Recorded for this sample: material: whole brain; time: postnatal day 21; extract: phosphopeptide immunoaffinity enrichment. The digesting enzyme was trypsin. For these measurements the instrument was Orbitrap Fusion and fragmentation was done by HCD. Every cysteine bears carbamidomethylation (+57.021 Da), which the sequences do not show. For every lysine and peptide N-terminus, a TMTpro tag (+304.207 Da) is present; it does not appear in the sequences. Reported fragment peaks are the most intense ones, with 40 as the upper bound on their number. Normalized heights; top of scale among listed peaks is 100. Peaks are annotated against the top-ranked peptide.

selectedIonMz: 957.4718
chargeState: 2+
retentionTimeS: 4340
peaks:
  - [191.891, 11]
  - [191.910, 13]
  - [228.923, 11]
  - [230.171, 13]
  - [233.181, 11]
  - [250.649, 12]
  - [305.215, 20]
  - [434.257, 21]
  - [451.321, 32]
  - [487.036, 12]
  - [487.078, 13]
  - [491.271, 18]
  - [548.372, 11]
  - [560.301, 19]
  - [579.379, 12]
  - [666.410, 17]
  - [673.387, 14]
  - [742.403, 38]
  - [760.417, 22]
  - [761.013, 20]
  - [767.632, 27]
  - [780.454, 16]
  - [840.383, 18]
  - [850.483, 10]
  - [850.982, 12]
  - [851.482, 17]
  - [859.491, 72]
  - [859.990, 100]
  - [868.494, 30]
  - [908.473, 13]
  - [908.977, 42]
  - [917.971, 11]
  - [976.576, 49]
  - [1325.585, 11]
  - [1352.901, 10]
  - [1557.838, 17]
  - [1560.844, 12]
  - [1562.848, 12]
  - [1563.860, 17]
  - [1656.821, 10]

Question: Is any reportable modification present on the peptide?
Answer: Yep: phosphorylation on S3 and phosphorylation on S5.

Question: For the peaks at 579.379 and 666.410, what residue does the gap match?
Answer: Here the gap is 87.031, a match for serine (S) with its residue mass of 87.032.

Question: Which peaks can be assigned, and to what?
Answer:
  451.321 y1 +K
  579.379 y2 +Q
  666.410 y3 +S
  780.454 y4 +N
  976.576 y6 +PV
  434.257 b1 +E
  560.301 b3-H3PO4
  673.387 b4-H3PO4
  840.383 b5-H3PO4
  908.473 prec-H3PO4^2
  305.215 whole tag

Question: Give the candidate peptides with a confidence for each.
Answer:
#1 EGS[+79.9663]LS[+79.9663]PVNSQK: 99%

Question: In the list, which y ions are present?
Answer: y1, y2, y3, y4 and y6.

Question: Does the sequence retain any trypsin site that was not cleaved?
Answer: None present.

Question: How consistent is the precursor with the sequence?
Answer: The deviation from the calculated m/z of 957.4670 is +5.1 ppm.

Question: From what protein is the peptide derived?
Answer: E3 ubiquitin-protein ligase HECW1 (Hecw1, Q8K4P8), residues 933 to 943.